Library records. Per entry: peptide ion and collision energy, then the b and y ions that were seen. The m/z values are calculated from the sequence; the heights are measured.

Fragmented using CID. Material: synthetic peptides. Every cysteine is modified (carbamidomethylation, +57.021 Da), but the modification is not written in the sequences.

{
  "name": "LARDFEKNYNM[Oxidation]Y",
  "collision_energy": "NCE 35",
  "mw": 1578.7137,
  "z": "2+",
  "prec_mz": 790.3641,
  "msms": {"329.117": [15, "y2"],"341.230": [8, "b3"],"424.684": [8, "y6++"],"443.159": [15, "y3"],"456.257": [31, "b4"],"569.288": [23, "b9++"],"603.325": [38, "b5"],"606.223": [8, "y4"],"626.309": [23, "b10++"],"698.304": [15, "y10++"],"699.827": [54, "b11++"],"720.266": [23, "y5"],"732.367": [77, "b6"],"733.822": [38, "y11++"],"848.361": [31, "y6"],"860.462": [100, "b7"],"974.505": [46, "b8"],"1124.472": [15, "y8"],"1137.569": [54, "b9"],"1251.612": [31, "b10"]}
}

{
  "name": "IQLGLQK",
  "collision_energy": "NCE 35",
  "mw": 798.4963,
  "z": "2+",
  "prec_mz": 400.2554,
  "msms": {"147.113": [2, "y1"],"242.150": [44, "b2"],"275.171": [1, "y2"],"343.713": [4, "y6++"],"355.234": [8, "b3"],"388.255": [4, "y3"],"445.277": [19, "y4"],"525.340": [2, "b5"],"558.361": [100, "y5"],"653.398": [3, "b6"],"686.420": [11, "y6"]}
}

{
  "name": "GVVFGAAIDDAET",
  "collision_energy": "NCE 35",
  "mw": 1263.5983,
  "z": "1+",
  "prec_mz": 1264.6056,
  "msms": {"531.293": [3, "b6"],"602.330": [12, "b7"],"663.283": [2, "y6"],"715.414": [24, "b8"],"734.320": [4, "y7"],"805.357": [2, "y8"],"830.441": [7, "b9"],"862.379": [6, "y9"],"945.468": [15, "b10"],"1009.447": [15, "y10"],"1016.505": [41, "b11"],"1108.516": [8, "y11"],"1145.547": [100, "b12"]}
}

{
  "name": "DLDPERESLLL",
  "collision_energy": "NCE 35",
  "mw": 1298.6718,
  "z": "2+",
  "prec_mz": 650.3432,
  "msms": {"229.118": [5, "b2"],"245.186": [11, "y2"],"344.145": [6, "b3"],"358.270": [2, "y3"],"430.248": [1, "y7++"],"441.198": [2, "b4"],"445.302": [1, "y4"],"471.712": [1, "b8++"],"478.774": [14, "y8++"],"528.254": [39, "b9++"],"536.288": [13, "y9++"],"570.241": [2, "b5"],"574.345": [3, "y5"],"584.796": [100, "b10++"],"592.830": [7, "y10++"],"726.342": [3, "b6"],"730.446": [2, "y6"],"855.384": [3, "b7"],"859.488": [1, "y7"],"942.416": [6, "b8"],"956.541": [15, "y8"],"1055.500": [44, "b9"],"1071.568": [7, "y9"],"1168.584": [6, "b10"]}
}